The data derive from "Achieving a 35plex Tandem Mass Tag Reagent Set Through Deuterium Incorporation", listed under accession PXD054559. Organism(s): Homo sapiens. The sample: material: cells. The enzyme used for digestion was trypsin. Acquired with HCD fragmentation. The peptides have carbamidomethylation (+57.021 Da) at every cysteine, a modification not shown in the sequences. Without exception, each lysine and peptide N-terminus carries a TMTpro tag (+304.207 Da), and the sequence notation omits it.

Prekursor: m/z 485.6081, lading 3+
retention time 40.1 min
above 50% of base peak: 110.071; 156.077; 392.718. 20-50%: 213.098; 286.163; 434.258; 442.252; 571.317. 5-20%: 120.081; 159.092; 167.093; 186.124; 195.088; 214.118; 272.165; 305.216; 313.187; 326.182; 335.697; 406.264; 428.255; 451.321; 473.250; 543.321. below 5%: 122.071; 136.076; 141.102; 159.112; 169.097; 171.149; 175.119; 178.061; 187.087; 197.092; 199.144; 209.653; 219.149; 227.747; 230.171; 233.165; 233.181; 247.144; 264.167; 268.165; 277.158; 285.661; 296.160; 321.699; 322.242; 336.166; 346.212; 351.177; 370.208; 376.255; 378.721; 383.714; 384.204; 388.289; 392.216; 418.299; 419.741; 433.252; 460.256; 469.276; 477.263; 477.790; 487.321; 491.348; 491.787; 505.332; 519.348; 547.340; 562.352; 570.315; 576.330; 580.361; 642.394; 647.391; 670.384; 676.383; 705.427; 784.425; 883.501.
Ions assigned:
156.08: y1 +H
213.10: y2 +G
326.18: y3 +I
473.25: y4 +F
434.26: b1 +E
571.32: b2 +H
286.16: b2²⁺
670.38: b3 +V
335.70: b3²⁺
784.43: b4 +N
392.72: b4²⁺
883.50: b5 +V
442.25: b5²⁺
491.79: b6²⁺ +V
195.09: y2-H2O
277.16: b2-H2O²⁺
383.71: b4-H2O²⁺
384.20: b4-NH3²⁺
433.25: b5-H2O²⁺
406.26: a1
543.32: a2
642.39: a3
171.15: int(VV-CO)
186.12: int(VN-CO)
199.14: int(VV)
214.12: int(VN)
219.15: int(VF-CO)
247.14: int(VF)
313.19: int(VNV)
346.21: int(VVF)
351.18: int(HVN)
460.26: int(NVVF)
110.07: imm(H)
120.08: imm(F)
305.22: cleaved tag
Interpretation: EHVNVVFIGH (very strong)
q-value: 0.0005
Measured neutral mass: 1453.802 Da
Cleavage: one end was not made by the enzyme
Order not fixed by the main ion series: none